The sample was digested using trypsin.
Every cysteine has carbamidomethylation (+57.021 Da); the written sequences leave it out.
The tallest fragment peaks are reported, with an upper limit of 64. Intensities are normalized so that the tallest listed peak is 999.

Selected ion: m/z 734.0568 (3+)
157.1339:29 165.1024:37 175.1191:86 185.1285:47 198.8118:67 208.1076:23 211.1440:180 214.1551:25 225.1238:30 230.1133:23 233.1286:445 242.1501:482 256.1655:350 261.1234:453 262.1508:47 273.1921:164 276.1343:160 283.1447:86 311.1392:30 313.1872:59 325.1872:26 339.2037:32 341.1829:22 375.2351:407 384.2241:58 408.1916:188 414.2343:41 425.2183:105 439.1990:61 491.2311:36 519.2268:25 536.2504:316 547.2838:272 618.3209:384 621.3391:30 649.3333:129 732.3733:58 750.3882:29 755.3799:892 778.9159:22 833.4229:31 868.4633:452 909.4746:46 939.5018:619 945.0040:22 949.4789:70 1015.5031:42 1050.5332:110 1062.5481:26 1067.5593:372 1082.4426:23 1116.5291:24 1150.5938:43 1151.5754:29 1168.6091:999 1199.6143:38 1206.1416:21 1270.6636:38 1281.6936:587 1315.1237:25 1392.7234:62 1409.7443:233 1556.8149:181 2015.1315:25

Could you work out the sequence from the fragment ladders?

With a charge of 3+, the precursor at m/z 734.0568 amounts to 2199.149 Da as a neutral molecule.

Reading the y ions from the C-terminus, with water plus a proton (19.018) as the start:
y1 175.1191: +156.1013 = R
y2 262.1508: +87.0317 = S
y3 375.2351: +113.0843 = L/I
y5 547.2838: +172.0487 = a gap that fits D + G (order open)
y6 618.3209: +71.0371 = A
y7 755.3799: +137.0590 = H
y8 868.4633: +113.0834 = L/I
y9 939.5018: +71.0385 = A
y10 1067.5593: +128.0575 = Q
y11 1168.6091: +101.0498 = T
y12 1281.6936: +113.0845 = L/I
y13 1409.7443: +128.0507 = Q
y14 1556.8149: +147.0706 = F
What is left from the last y ion to MH+: 643.34 = a gap of unknown composition

Start at 1.007 (a proton) and follow the b series from the N-terminus:
b 256.1655: +255.1582 = a gap that fits R + V (order open)
b 384.2241: +128.0586 = Q

Joining the ladders at b 384.2241 and y 1556.8149: 260.12 = a gap that fits L/I + M(+15.99), or P + Y (order open)

Partial sequence: <gap 255.1582>Q<gap 260.12>FQLTQALHA<gap 172.0487>LSR. I and L are not distinguished.

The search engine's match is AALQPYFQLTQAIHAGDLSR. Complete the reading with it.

255.1582 Da is AAL, whose residues add up to 255.158.
260.12 Da is PY, whose residues add up to 260.116.
172.0487 Da is GD, whose residues add up to 172.048.
The peptide's calculated mass is 2199.144 Da.

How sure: confident
Peak annotations: 175.1191 (y1 +R), 262.1508 (y2 +S), 375.2351 (y3 +L), 547.2838 (y5 +GD), 618.3209 (y6 +A), 755.3799 (y7 +H), 868.4633 (y8 +I), 939.5018 (y9 +A), 1067.5593 (y10 +Q), 1168.6091 (y11 +T), 1281.6936 (y12 +L), 1409.7443 (y13 +Q), 1556.8149 (y14 +F), 778.9159 (y14²⁺), 256.1655 (b3 +AAL), 384.2241 (b4 +Q), 1050.5332 (y10-NH3), 1150.5938 (y11-H2O), 1151.5754 (y11-NH3), 1392.7234 (y13-NH3), 157.1339 (internal AL-CO), 185.1285 (internal AL), 214.1551 (internal LQ-CO), 230.1133 (internal TQ), 233.1286 (internal PY-CO), 242.1501 (internal LQ), 261.1234 (internal PY), 276.1343 (internal FQ), 283.1447 (internal YF-CO), 311.1392 (internal YF), 313.1872 (internal ALQ), 339.2037 (internal LQP), 408.1916 (internal PYF), 414.2343 (internal LTQA), 439.1990 (internal YFQ), 536.2504 (internal QPYF), 649.3333 (internal PYFQL)